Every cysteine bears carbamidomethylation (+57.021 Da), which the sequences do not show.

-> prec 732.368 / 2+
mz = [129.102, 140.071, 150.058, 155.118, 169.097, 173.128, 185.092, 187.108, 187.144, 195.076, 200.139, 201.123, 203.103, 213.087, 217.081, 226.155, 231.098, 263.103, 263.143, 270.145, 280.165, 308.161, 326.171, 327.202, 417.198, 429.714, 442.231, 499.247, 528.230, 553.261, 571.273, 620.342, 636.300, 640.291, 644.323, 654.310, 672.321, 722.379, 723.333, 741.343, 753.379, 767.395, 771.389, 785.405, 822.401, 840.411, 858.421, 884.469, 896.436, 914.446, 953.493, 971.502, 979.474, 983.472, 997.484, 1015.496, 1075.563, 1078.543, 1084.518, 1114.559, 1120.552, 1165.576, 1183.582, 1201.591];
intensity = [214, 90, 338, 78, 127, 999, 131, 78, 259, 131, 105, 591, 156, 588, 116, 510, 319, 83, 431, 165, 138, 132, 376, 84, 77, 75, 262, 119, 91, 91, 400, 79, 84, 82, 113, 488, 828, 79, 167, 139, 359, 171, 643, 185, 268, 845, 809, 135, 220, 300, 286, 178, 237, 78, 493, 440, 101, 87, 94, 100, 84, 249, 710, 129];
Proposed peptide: ETLPKTDETVSIM (confident)
PTMs: none; Formula: C62H106N14O24S; Calculated mass: 1462.7225 Da; Share of listed intensity explained: 41%; Bond coverage: 8 of 12; Protein match: Small ribosomal subunit protein mS39 (let-630, Q9N584); Residues: 206-218; Taxon: Caenorhabditis elegans; Observed mass: 1462.721 Da; Cleavage: one end was not made by the enzyme; Order not fixed by the main ion series: E1-T2, P4-D7
Peak identities: 672.321 (internal PKTDET); 1183.582 (b11-H2O); 213.087 (b2-H2O); 997.484 (b9-H2O); 1015.496 (b9); 263.143 (y2); 571.273 (internal PKTDE); 326.171 (b3-H2O); 150.058 (y1); 231.098 (b2); 914.446 (b8); 442.231 (internal PKTD); 896.436 (b8-H2O); 785.405 (b7); 767.395 (b7-H2O); 203.103 (a2); 1201.591 (b11); 499.247 (b9-H2O++); 1114.559 (b10); 327.202 (internal PKT); 1120.552 (y10); 417.198 (internal ETVS)

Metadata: Sample origin: Caenorhabditis elegans. Recorded for this sample: strain: syp-4::ha(ie29); gfp::cosa-1(meIs8); genotype: HA-tagged SYP-4, GFP-tagged COSA-1; material: meiotic nuclei from germline; time: young adult (48 hours after L1); medium: peptone-enriched nematode growth medium with E. coli OP50; treatment: bait: anti-HA antibody (SYP-4::HA); extract: anti-HA immunoprecipitation, in-gel digestion. The protein sample was treated with chymotrypsin for digestion.